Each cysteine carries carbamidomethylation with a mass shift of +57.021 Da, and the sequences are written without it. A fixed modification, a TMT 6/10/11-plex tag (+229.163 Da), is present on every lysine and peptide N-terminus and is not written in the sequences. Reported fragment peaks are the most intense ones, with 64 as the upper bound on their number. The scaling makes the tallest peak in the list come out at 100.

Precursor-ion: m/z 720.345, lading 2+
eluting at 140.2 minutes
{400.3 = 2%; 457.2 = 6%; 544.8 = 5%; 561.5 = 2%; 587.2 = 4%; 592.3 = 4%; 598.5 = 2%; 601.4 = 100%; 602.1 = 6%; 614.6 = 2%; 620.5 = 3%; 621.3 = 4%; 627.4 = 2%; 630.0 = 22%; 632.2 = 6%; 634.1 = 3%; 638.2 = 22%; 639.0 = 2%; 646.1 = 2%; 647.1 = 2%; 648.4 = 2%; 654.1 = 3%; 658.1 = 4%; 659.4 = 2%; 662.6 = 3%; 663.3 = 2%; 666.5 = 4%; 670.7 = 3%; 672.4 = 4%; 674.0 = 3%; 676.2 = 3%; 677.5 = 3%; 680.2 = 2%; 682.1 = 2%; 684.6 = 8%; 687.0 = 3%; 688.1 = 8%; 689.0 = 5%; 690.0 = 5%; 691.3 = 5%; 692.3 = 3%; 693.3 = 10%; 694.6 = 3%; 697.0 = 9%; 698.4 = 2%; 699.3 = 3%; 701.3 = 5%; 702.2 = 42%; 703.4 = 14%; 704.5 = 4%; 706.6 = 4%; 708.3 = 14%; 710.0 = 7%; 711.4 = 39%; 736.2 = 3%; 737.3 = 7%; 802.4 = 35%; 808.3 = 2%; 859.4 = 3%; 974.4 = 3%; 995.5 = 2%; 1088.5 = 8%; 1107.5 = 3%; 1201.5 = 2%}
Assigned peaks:
- 621.3: y6-NH3
- 638.2: y6
- 703.4: b5
- 704.5: b5 iso1
- 711.4: p-H2O++
- 737.3: y7
- 802.4: b6
- 859.4: b7
- 974.4: b8
- 1088.5: b9
- 1201.5: b10
Potential peptides:
- DTDAAVGDNIGY, high
Molecular formula: C58[13C]4H95N14[15N]O24
Calculated monoisotopic mass: 1438.6779 Da
Explained intensity: 28%
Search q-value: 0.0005
Species: Rattus norvegicus
Observed mass: 1438.675 Da
Residues whose order the peaks leave open: D1-A5, G11-Y12

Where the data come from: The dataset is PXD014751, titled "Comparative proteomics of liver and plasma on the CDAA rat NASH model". The material is from Rattus norvegicus. Experimental condition: strain: Han Wistar (RjHan:WI); time: 12 weeks on diet; diet: CDAA and CSAA animals mixed in one TMT plex. Digested with trypsin. Instrument = Orbitrap Fusion Lumos; fragmentation = CID. Expect fragment mass errors of up to 0.5 m/z.